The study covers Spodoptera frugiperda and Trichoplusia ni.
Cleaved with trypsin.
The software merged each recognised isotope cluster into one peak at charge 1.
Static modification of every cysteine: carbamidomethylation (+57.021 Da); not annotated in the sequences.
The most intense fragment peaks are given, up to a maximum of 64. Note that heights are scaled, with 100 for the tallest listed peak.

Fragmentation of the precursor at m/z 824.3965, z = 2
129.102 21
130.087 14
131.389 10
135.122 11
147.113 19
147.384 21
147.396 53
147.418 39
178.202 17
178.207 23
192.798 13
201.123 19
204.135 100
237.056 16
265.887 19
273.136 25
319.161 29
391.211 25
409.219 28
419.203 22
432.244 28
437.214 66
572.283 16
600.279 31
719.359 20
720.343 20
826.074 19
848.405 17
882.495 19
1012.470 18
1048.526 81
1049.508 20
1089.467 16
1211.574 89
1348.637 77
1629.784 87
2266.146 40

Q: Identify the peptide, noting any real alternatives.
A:
#1 EGIHYSIETADLDGK [very strong]

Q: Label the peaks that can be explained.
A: 129.102 = y1-H2O+, 130.087 = y1-NH3+, 147.113 = y1+, 201.123 = int. SI, 204.135 = y2+, 319.161 = y3+, 409.219 = a4+, 419.203 = b4-H2O+, 432.244 = y4+, 437.214 = b4+, 572.283 = a5+, 600.279 = b5+, 719.359 = y7+, 848.405 = y8+, 1012.470 = b9-H2O+, 1048.526 = y10+, 1211.574 = y11+, 1348.637 = y12+

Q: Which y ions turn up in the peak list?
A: y1, y2, y3, y4, y7, y8, y10, y11 and y12.

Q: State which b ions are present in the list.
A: b4 and b5.

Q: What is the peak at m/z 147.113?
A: Ion: y1+. m/z: 147.113. Corresponds to the last residue (K), charge 1+.